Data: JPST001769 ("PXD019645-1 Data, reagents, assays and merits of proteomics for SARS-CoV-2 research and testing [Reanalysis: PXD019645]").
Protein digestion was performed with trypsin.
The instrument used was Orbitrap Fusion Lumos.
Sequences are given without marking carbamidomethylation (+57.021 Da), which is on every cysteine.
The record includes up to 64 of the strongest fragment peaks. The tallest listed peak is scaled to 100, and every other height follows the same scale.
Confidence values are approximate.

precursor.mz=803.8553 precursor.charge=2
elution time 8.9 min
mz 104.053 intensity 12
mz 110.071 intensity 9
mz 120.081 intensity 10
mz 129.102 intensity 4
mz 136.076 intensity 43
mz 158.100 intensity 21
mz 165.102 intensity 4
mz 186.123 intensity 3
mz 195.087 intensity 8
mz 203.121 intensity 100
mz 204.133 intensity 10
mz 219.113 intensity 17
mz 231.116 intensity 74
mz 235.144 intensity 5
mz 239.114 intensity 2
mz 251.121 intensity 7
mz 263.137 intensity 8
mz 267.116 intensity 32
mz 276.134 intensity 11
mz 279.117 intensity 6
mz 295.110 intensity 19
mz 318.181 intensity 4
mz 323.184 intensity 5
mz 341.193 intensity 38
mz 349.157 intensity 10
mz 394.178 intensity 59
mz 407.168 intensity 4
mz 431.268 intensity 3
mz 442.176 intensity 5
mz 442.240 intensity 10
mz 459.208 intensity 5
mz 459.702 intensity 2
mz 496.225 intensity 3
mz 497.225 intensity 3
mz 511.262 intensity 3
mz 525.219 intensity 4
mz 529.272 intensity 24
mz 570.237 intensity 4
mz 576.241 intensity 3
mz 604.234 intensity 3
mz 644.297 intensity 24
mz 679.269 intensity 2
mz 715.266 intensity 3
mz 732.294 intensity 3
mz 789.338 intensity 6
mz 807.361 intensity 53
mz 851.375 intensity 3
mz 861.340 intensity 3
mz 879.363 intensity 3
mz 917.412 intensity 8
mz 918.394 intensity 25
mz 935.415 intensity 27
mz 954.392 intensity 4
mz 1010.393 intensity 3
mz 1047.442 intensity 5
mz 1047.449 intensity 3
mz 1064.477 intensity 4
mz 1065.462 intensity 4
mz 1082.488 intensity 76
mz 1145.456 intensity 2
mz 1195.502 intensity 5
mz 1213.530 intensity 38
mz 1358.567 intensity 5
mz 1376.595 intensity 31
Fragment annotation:
ion	m/z
y2 +GK	204.13
y3 +H	341.19
y4 +T	442.24
y5 +S	529.27
y6 +D	644.30
y7 +Y	807.36
y8 +Q	935.42
y9 +F	1082.49
y10 +M	1213.53
y11 +Y	1376.60
b2 +MV	231.12
b3 +Y	394.18
b4 +M	525.22
y1-H2O	129.10
y2-H2O	186.12
y3-H2O	323.18
y5-H2O	511.26
y8-H2O	917.41
y8-NH3	918.39
y8-H2O(2+)	459.21
y8-NH3(2+)	459.70
y9-H2O	1064.48
y9-NH3	1065.46
a2	203.12
a4	497.23
int(HG)	195.09
int(VY-CO)	235.14
int(TH)	239.11
int(MF-CO)	251.12
int(VY)	263.14
int(YM-CO)	267.12
int(FQ)	276.13
int(MF)	279.12
int(YM)	295.11
int(YMF)	442.18
int(YMFQ)	570.24
immonium M	104.05
immonium H	110.07
immonium F	120.08
immonium Y	136.08
Peptide call: MVYMFQYDSTHGK 0.99
PTMs: none; Molecular formula: C72H103N17O21S2; Precursor error: +0.3 ppm; Cleavages seen: 10 of 12; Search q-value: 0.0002; Neutral mass: 1605.696 Da